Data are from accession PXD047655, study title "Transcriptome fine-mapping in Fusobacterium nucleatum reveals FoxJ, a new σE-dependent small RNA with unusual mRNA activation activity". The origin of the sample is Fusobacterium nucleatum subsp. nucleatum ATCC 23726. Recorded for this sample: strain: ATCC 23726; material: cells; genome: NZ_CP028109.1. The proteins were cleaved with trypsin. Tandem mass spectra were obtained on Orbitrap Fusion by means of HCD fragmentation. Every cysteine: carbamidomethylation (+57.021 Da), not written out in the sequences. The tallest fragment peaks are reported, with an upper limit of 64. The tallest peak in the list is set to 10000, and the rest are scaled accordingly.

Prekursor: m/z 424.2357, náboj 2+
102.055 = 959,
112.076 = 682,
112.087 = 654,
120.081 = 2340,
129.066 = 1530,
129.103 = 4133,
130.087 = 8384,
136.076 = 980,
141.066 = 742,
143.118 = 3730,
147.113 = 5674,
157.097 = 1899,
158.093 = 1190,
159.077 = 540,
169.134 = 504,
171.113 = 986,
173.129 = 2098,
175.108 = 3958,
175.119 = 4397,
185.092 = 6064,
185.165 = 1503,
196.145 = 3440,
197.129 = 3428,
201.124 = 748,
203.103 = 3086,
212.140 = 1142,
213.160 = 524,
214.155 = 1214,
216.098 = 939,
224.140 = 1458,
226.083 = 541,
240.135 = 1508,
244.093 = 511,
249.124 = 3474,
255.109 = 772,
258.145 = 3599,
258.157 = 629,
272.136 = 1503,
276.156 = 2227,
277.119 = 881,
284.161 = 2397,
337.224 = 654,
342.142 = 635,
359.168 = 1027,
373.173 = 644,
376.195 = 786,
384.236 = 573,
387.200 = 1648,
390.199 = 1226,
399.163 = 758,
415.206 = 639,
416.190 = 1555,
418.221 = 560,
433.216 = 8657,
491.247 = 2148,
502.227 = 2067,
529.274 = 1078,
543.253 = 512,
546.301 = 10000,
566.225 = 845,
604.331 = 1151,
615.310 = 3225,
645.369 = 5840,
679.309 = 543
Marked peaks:
175.119 → y1
376.195 → y3
433.216 → y4
546.301 → y5
645.369 → y6
203.103 → b2
158.093 → y1-17
272.136 → y2-17
359.168 → y3-17
415.206 → y4-18
416.190 → y4-17
529.274 → y5-17
185.092 → b2-18
284.161 → b3-18
175.108 → a2
240.135 → internal LGS-18
258.145 → internal LGS
112.087 → imm(R-17)
Candidate: TTVLGSNR
Confidence in the match: confident, 99%
Modified residues: none | Molecular formula: C34H62N12O13 | Precursor error: +1.1 ppm | Intensity explained: 43% | Bond coverage: 5 of 7 | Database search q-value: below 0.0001 | Protein match: Organic solvent tolerance protein OstA (HMPREF0397_0253, D5RAL8) | Measured neutral mass: 846.457 Da | Residues whose order the peaks leave open: S6-N7